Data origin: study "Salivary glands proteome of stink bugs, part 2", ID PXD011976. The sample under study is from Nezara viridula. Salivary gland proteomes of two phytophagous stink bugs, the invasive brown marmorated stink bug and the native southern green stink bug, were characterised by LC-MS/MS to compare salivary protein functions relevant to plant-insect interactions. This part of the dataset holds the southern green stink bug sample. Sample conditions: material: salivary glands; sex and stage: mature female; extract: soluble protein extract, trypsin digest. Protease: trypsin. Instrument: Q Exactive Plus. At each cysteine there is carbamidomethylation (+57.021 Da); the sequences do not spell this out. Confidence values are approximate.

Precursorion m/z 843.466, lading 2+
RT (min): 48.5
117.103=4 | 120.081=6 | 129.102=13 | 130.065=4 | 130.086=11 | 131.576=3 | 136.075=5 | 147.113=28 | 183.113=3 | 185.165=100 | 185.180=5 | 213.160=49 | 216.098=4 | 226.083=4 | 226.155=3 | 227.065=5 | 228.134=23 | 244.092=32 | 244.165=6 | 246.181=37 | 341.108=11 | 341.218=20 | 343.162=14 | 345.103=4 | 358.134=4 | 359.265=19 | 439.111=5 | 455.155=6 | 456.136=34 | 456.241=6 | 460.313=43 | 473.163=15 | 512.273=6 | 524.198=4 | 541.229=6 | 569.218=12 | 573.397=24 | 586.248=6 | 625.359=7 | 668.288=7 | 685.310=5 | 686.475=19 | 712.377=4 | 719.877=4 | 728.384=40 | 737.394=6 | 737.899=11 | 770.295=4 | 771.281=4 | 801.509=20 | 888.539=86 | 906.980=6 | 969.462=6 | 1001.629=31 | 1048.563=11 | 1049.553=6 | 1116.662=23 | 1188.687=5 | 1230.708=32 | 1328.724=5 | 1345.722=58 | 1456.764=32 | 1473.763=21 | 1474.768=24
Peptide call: IVQDNDLSDIITIVK
Probability correct: 99%
PTMs: none; Formula: C74H128N18O26; Calculated monoisotopic mass: 1684.9247 Da; Intensity explained: 77%; From protein: type I protein arginine methyltransferase (NEZAVI_LOCUS4610, A0A9P0H4M3); Species: Nezara viridula
Fragment ions:
129.102 y1-18
130.086 y1-17
147.113 y1
185.165 a2
213.160 b2
216.098 internal QD-28
228.134 internal VQ
244.092 internal QD
246.181 y2
341.218 b3
343.162 internal VQD
345.103 internal DND
358.134 internal QDN
359.265 y3
456.241 b4
460.313 y4
473.163 internal QDND
573.397 y5
668.288 b6-17
685.310 b6
686.475 y6
728.384 y13-18(2+)
737.394 y13(2+)
801.509 y7
888.539 y8
1001.629 y9
1116.662 y10
1345.722 y12
1456.764 y13-17
1473.763 y13
1474.768 y13 isotope